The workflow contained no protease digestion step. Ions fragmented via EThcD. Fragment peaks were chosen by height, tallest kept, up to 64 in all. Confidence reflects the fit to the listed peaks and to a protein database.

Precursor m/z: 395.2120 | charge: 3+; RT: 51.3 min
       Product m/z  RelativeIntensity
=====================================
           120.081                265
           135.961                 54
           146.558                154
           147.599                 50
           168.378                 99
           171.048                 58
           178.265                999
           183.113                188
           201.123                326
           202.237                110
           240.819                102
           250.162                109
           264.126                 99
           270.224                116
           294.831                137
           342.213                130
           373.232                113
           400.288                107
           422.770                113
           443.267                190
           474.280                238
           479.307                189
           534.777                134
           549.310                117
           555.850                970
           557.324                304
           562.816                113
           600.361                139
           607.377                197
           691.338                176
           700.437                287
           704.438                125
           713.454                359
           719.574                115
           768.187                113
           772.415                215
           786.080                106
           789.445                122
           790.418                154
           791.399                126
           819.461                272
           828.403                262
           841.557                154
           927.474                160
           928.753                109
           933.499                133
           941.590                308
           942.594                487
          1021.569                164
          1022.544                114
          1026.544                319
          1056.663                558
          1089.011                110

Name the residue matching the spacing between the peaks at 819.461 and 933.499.
gap=114.038; residue=asparagine (N); residue mass=114.043

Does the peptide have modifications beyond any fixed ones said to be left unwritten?
No reportable modification.

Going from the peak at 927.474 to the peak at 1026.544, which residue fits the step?
The separation is 99.070, consistent with valine (V) at residue mass 99.068.

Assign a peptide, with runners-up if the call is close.
  FSNDIPHVVR, probability 99%

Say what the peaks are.
120.081 imm. F, 607.377 y5, 691.338 c6, 704.438 z6, 819.461 z7, 828.403 c7, 927.474 c8, 933.499 z8, 1026.544 c9

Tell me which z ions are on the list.
z6, z7 and z8.

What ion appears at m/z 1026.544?
What appears at m/z 1026.544 is c9, namely the first 9 residues (FSNDIPHVV), charge 1+.

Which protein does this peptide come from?
WD repeat-containing protein 36 (WDR36, Q8NI36), residues 23 to 32.